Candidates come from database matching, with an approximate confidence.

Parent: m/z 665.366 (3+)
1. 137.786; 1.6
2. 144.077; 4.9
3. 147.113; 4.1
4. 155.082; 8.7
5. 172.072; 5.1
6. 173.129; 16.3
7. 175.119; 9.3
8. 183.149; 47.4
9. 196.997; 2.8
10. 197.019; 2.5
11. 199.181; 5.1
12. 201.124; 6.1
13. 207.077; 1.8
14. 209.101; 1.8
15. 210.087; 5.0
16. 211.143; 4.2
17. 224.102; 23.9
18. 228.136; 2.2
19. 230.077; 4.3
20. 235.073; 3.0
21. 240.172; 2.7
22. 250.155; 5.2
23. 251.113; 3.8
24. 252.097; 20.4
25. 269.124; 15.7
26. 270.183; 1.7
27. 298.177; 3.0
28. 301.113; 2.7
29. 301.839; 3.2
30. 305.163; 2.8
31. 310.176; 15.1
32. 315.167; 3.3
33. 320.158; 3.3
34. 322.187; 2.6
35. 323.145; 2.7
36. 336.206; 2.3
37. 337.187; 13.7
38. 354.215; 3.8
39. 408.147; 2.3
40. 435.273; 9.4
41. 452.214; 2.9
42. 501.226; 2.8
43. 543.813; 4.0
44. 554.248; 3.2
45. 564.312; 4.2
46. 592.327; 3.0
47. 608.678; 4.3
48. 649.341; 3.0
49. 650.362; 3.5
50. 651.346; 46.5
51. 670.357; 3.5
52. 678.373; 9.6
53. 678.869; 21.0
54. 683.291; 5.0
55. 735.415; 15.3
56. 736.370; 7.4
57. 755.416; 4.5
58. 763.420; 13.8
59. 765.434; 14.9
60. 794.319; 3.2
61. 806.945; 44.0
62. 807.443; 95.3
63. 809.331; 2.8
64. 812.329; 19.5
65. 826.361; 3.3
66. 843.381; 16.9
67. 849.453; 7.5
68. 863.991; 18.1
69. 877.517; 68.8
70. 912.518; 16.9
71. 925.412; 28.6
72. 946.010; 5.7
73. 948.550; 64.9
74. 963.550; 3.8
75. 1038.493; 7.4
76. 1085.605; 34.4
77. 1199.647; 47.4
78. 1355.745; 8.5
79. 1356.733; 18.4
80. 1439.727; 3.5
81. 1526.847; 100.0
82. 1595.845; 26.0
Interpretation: NGPISGIGVNHALISELFR, confident, 99%
Modifications: none; Molecular formula: C89H144N26O26; Monoisotopic mass: 1993.0745 Da; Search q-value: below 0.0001; Source protein: NmrA-like domain-containing protein (SMACR_04430, A0A8S9A7G9); Residues: 140-158; Measured neutral mass: 1993.076 Da; Residues whose order the peaks leave open: N1-G2, G6-I7, G8-V9
Ion assignments: {"y1+": 175.119, "y2+": 322.187, "y3+": 435.273, "y4+": 564.312, "y5+": 651.346, "y7+": 877.517, "y8+": 948.550, "y9+": 1085.605, "y10+": 1199.647, "y12+": 1355.745, "y12++": 678.373, "y14++": 763.420, "y15++": 806.945, "b2+": 172.072, "b3+": 269.124, "y2-NH3+": 305.163, "y15-NH3+": 1595.845, "b3-H2O+": 251.113, "b3-NH3+": 252.097, "b5-NH3+": 452.214, "a2+": 144.077, "internal GP": 155.082, "internal PI-CO": 183.149, "internal HA": 209.101, "internal PI": 211.143, "internal GIG": 228.136, "internal IGV": 270.183, "internal PIS": 298.177, "internal NHA": 323.145}
Likely interfering peptide: TVNDAINDLLIEEEDYK (3+), giving y1+ 147.113, b2+ 201.124, y2+ 310.176, b3+ 315.167, b5+ 501.226, y4+ 554.248, y5+ 683.291, y6+ 812.329, b8+ 843.381, y7+ 925.412, y8+ 1038.493

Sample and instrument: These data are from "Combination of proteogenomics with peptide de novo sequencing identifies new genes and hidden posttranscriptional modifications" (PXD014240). This sample is of Sordaria macrospora origin. Experimental condition: strain: R19027 (wild type); genotype: wild type; genome: PRJNA391581; material: mycelium; time: 7 days; medium: BMM liquid medium; method: trypsin digestion, pH 8. The digest was prepared with trypsin.